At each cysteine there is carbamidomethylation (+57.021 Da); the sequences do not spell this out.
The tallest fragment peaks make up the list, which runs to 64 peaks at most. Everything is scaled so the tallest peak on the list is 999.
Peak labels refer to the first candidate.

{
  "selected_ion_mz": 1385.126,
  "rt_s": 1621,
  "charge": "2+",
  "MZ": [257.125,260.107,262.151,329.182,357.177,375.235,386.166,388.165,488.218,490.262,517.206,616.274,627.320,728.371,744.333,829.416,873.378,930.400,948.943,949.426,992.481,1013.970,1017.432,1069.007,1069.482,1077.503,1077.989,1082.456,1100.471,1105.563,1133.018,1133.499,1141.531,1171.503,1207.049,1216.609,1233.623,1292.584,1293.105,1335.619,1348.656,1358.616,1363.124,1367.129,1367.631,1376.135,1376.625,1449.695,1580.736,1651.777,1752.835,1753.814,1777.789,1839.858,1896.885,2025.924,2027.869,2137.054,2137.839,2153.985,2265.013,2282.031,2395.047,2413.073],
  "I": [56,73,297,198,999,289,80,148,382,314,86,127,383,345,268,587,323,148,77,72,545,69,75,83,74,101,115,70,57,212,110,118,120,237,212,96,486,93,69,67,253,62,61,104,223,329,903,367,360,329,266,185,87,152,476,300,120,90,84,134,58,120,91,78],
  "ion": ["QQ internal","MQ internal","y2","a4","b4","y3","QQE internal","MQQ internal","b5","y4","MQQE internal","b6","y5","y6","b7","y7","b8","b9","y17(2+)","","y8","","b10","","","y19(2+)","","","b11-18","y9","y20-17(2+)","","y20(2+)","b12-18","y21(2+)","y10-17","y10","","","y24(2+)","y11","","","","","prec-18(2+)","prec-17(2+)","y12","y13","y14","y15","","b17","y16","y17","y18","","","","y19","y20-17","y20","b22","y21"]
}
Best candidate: (+42.01)-GSGIMQQEGSTAMTDQLYTTHDISR - secure
Monoisotopic mass: 2768.2382 Da | Explained intensity: 87% | Cleavages seen: 21 of 24 | From protein: Response regulator (BHS09_05610, A0A4Y6AXJ5) | Residues: 2-26 | Taxon: Myxococcus xanthus | Measured neutral mass: 2768.237 Da | Order not shown by the fragments: S2-I4, S24-R25

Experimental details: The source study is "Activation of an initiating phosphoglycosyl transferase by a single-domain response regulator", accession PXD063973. The sample derives from Myxococcus xanthus DK 1622. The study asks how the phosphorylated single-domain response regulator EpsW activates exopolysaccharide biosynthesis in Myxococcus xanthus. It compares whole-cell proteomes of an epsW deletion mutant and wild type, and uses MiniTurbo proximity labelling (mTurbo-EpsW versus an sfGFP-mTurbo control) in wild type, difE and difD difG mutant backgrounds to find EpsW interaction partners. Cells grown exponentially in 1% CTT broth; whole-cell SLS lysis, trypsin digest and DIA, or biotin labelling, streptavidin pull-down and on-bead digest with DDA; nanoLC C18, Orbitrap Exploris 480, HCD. Conditions of this sample: strain: DK1622 background; material: cells. The digesting enzyme was trypsin. The measurements used Orbitrap Exploris 480 as the mass spectrometer and HCD for fragmentation.